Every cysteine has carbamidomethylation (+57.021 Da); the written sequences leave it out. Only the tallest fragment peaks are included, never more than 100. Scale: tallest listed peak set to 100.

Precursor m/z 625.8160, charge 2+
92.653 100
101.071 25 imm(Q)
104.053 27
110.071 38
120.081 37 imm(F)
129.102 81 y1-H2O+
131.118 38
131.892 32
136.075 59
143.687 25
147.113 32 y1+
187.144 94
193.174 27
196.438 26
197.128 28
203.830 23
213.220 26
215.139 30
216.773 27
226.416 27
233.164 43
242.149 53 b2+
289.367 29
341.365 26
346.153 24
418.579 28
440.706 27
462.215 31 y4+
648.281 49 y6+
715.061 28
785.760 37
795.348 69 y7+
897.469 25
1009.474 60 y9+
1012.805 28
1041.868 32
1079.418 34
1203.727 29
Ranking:
  IQTIFGEEADK [99%]
Precursor error: -1.3 ppm | Matched intensity: 30% | Observed mass: 1249.617 Da

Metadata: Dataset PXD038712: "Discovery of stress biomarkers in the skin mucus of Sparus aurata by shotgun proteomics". organism=Sparus aurata. Conditions of this sample: material: skin mucus; treatment: hypoxia. Enzyme: trypsin. Acquired on Q Exactive.